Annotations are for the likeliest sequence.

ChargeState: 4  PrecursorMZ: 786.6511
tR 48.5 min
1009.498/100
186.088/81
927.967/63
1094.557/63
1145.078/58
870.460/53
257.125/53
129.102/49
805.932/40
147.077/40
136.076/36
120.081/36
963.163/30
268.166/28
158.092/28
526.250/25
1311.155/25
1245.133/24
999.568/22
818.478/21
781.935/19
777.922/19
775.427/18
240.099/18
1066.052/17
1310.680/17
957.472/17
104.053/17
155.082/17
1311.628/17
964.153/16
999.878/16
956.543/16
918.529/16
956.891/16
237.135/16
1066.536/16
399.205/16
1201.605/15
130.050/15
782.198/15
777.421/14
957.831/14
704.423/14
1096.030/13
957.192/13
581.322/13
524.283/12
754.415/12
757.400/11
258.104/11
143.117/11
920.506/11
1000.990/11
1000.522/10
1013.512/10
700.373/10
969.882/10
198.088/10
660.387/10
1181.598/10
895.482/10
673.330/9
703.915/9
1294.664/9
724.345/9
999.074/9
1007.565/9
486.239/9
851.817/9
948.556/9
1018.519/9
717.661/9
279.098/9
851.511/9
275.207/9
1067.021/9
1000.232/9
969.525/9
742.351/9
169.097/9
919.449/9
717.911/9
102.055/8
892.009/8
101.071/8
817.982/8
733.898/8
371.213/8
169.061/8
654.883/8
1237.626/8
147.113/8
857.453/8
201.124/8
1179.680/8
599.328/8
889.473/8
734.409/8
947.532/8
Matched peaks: y1 = 147.113, y2 = 275.207, y8 = 947.532, y12++ = 733.898, y13++ = 777.421, y14++ = 805.932, y15++ = 870.460, y16++ = 927.967, y17++ = 1009.498, y17+++ = 673.330, y18++ = 1066.052, y19++ = 1094.557, y20++ = 1145.078, y21++ = 1201.605, y22++ = 1245.133, y26+++ = 963.163, b2 = 186.088, b3 = 257.125, b6 = 524.283, b8 = 742.351, b11 = 1013.512, y1-H2O = 129.102, y4-NH3++ = 237.135, y16-NH3++ = 919.449, y17-NH3++ = 1000.990, b2-NH3 = 169.061, b3-NH3 = 240.099, b8-H2O = 724.345, a2 = 158.092, internal PG = 155.082, internal AP = 169.097, internal SL = 201.124, internal PGI = 268.166, internal YD = 279.098, internal PGIM = 399.205, internal PGIMS = 486.239, internal PGIMSL = 599.328, immonium Q = 101.071, immonium E = 102.055, immonium M = 104.053, immonium F = 120.081, immonium Y = 136.076, y13++ 13C = 777.922
Likeliest peptide: NAAPGIMSLTGIYDEGSFQMLMRGLSQKK
Confidence in the match: very high, 99%
Mods: none
Monoisotopic mass: 3142.5613 Da
Bonds covered: 17 of 28
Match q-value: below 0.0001
Protein match: Type II and III secretion system protein (Amuc_1098, B2UR39)
Position in protein: 626-654
Measured neutral mass: 3142.575 Da
Residues the ladder does not order: N1-A2, P4-I6, F18-L21, M22-Q27

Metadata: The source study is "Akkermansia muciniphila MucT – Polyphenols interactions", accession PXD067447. Origin (species): Akkermansia muciniphila ATCC BAA-835. Sample conditions: strain: MucT (ATCC BAA-835); material: cells; medium: basal medium; treatment: vehicle control; time: 12 h. The sample was digested using trypsin. Peptides were fragmented with HCD and the spectra were recorded on Orbitrap Exploris 480.